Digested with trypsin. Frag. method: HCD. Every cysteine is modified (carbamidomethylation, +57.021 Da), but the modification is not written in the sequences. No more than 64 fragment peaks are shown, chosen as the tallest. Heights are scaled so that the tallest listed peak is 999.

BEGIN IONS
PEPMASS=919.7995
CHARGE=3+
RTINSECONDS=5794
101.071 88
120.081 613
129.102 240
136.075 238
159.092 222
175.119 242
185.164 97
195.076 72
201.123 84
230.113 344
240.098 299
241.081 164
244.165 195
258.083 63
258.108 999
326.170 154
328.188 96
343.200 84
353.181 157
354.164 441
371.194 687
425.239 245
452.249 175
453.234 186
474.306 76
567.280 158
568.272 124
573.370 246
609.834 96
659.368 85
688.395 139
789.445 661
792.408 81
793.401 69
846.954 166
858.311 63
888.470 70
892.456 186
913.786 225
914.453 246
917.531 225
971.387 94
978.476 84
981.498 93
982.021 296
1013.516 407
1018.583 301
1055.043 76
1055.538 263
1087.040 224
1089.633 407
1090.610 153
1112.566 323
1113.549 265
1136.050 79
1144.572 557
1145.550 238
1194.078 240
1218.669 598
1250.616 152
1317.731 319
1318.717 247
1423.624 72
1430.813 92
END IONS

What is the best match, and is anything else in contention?
QELVDFWM[Oxidation]DFLVEATKTDVTVVR, 99%

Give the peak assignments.
* 175.119 = y1
* 474.306 = y4
* 573.370 = y5
* 688.395 = y6
* 789.445 = y7
* 917.531 = y8
* 1018.583 = y9
* 1089.633 = y10
* 1218.669 = y11
* 609.834 = y11++
* 1317.731 = y12
* 659.368 = y12++
* 1430.813 = y13
* 846.954 = y15++
* 1013.516 = y17++
* 1087.040 = y18++
* 1144.572 = y19++
* 1194.078 = y20++
* 258.108 = b2
* 371.194 = b3
* 1055.043 = y18-CH4SO++
* 1112.566 = y19-CH4SO++
* 1136.050 = y19-NH3++
* 240.098 = b2-H2O
* 241.081 = b2-NH3
* 353.181 = b3-H2O
* 354.164 = b3-NH3
* 452.249 = b4-H2O
* 453.234 = b4-NH3
* 567.280 = b5-H2O
* 568.272 = b5-NH3
* 1423.624 = b11-NH3
* 101.071 = a1
* 230.113 = a2
* 343.200 = a3
* 913.786 = p-H2O+++
* 201.123 = internal VT
* 328.188 = internal LVD
* 120.081 = immonium F
* 159.092 = immonium W

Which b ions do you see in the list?
b2 and b3.

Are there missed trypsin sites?
1, located after K16.